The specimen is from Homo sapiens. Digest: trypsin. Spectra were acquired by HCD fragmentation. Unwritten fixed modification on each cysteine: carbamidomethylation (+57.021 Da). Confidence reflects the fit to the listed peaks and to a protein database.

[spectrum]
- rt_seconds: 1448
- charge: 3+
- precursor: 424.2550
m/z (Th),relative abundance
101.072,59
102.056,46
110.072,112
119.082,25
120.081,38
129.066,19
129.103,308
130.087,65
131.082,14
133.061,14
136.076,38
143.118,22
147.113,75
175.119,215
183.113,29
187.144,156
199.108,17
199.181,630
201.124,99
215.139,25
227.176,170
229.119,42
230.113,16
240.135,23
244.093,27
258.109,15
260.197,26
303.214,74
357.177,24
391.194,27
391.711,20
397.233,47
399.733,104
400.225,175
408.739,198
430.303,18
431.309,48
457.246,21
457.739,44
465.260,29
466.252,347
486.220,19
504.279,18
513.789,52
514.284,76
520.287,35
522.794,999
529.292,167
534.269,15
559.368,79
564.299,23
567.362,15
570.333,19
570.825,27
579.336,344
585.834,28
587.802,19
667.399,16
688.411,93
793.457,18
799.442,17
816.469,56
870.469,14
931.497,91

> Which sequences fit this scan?
LLLDQEQKKR
Match probability: 99%
Other contenders: none found

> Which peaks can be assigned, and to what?
* 175.119 = y1
* 303.214 = y2
* 431.309 = y3
* 559.368 = y4
* 688.411 = y5
* 816.469 = y6
* 408.739 = y6^2
* 931.497 = y7
* 466.252 = y7^2
* 522.794 = y8^2
* 579.336 = y9^2
* 227.176 = b2
* 799.442 = y6-NH3
* 399.733 = y6-H2O^2
* 400.225 = y6-NH3^2
* 457.246 = y7-H2O^2
* 457.739 = y7-NH3^2
* 513.789 = y8-H2O^2
* 514.284 = y8-NH3^2
* 570.333 = y9-H2O^2
* 570.825 = y9-NH3^2
* 199.181 = a2
* 201.124 = int. LD-CO
* 229.119 = int. LD
* 230.113 = int. QE-CO
* 244.093 = int. DQ
* 258.109 = int. QE
* 357.177 = int. LDQ
* 486.220 = int. LDQE
* 101.072 = imm(Q)
* 102.056 = imm(E)

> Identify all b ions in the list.
b2.

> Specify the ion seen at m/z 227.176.
Ion b2 is the peak at m/z 227.176: the first 2 residues (LL), charge 1+.

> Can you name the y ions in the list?
y1, y2, y3, y4, y5, y6, y7, y8 and y9.

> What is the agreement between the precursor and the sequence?
Error +2.1 ppm vs. calculated m/z 424.2541.